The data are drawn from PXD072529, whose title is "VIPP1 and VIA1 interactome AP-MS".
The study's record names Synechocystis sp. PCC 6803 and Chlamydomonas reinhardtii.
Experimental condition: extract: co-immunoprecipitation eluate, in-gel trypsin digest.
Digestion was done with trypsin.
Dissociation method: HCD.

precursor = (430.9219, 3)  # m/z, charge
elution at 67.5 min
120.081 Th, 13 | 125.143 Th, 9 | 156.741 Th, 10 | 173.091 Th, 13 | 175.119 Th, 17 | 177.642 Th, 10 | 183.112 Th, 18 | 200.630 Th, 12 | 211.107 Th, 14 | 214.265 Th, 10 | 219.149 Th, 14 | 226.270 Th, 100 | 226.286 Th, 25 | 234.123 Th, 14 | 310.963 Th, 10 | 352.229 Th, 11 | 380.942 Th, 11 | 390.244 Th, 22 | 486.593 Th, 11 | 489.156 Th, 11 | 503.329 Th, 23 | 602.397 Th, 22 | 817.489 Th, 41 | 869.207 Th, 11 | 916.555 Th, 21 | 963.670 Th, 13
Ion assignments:
| m/z | ion |
|---|---|
| 817.49 | y(7) |
| 503.33 | y(4) |
| 602.40 | y(5) |
| 390.24 | y(3) |
| 916.56 | y(8) |
| 175.12 | y(1) |
| 211.11 | b(2)-NH3 |
| 120.08 | Imm-F |
| 352.23 | y(6)++ |
Match: LNFVNTVLSKR
Reliability: secure
PTMs: none
Molecular formula: C58H99N17O16
Explained intensity: 38%
Cleavages seen: 7 of 10
From protein: glutamate--tRNA ligase (CHLRE_11g467547v5, A8JF35)
Organism: Chlamydomonas reinhardtii
Neutral mass: 1289.744 Da